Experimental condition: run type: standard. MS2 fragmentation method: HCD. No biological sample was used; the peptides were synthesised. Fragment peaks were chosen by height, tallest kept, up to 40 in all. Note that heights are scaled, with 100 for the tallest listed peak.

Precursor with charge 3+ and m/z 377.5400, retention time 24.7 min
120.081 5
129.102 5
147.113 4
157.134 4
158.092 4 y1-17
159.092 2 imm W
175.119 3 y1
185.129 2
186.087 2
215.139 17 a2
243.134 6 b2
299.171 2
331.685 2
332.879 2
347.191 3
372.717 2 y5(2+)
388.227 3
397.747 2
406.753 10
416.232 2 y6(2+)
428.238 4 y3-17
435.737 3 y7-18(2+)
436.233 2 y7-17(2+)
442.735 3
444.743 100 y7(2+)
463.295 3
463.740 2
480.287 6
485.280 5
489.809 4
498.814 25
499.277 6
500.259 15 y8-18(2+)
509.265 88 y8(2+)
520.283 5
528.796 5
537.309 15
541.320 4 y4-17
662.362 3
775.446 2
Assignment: LEGSWINRR, 0.99
Matched intensity: 66%